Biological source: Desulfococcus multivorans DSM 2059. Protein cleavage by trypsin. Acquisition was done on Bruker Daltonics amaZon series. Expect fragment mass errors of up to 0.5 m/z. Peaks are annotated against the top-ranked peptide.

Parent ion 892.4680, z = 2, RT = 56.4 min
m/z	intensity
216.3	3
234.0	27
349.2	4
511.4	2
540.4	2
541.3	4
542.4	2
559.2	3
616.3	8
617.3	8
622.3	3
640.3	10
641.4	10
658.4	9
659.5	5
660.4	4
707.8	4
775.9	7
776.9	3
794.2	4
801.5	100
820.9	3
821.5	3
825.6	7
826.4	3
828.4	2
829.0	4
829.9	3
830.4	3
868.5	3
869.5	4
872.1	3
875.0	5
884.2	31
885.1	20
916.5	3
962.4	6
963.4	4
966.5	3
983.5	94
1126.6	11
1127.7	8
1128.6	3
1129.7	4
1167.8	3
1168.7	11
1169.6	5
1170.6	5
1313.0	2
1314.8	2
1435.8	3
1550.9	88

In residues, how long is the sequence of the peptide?
Its length is 18 residues.

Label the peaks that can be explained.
{"y2-H2O": 216.3, "y2": 234.0, "y3": 349.2, "b6-H2O": 511.4, "y5-H2O": 541.3, "y5": 559.2, "y6": 616.3, "b7-H2O": 640.3, "b7": 658.4, "y8": 801.5, "b9": 868.5, "y9": 916.5, "b10-NH3": 966.5, "b10": 983.5, "y11": 1126.6, "y11 isotope": 1127.7, "b12": 1168.7, "b12 isotope": 1169.6, "b15": 1435.8, "b16": 1550.9}

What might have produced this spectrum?
VVTATGEPIDGKGPIDSK - 0.99

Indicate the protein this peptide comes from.
ATP synthase subunit alpha (atpA, S7UXU7), residues 107 to 124.

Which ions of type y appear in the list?
y2, y3, y5, y6, y8, y9 and y11.